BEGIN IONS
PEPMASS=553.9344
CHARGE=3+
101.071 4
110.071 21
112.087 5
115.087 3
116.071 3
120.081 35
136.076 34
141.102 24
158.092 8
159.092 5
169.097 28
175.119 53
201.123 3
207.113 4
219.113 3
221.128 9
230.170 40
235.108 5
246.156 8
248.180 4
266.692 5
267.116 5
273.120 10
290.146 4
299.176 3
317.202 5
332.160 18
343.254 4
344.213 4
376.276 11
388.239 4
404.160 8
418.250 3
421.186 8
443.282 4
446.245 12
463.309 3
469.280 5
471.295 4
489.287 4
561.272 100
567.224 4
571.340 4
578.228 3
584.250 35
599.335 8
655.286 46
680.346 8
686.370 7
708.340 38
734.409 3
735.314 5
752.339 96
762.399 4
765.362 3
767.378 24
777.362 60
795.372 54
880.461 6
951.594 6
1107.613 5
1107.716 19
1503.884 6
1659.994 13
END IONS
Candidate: (+229.16)-SEDFSLPAYMDR (secure)
Error: +0.0 ppm | Matched intensity: 79% | Bonds covered: 11 of 11 | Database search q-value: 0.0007 | Protein match: Cytochrome c oxidase subunit 4 isoform 1, mitochondrial (COX4I1, P13073) | Position in protein: 30-41 | Protein's organism: Homo sapiens | Residues whose order the peaks leave open: none
Explained peaks: 561.272 -> b3 | 752.339 -> y6 | 777.362 -> b5-H2O | 795.372 -> b5 | 175.119 -> y1 | 655.286 -> y5 | 230.170 -> tag ion | 708.340 -> b4 | 584.250 -> y4 | 120.081 -> F immonium | 136.076 -> Y immonium | 169.097 -> int PA | 767.378 -> a5 | 141.102 -> int PA-CO | 332.160 -> int PAY | 446.245 -> b2 | 273.120 -> y2-NH3 | 421.186 -> y3 | 680.346 -> a4 | 158.092 -> y1-NH3 | 404.160 -> y3-NH3 | 317.202 -> b1 | 235.108 -> int FS | 112.087 -> R-NH3 immonium | 735.314 -> y6-NH3 | 567.224 -> y4-NH3 | 290.146 -> y2 | 207.113 -> int FS-CO | 578.228 -> int PAYMD | 418.250 -> a2 | 201.123 -> int SL

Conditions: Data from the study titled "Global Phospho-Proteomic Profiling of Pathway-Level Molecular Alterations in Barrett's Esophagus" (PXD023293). Organism(s): Homo sapiens. Recorded for this sample: material: esophageal biopsy; multiplexed: Barrett's esophagus, paired adjacent normal and non-Barrett's control biopsies. Proteolysis was carried out with trypsin. Spectra from Q Exactive HF-X. Charge deconvolution was applied to those fragments whose charge was readable.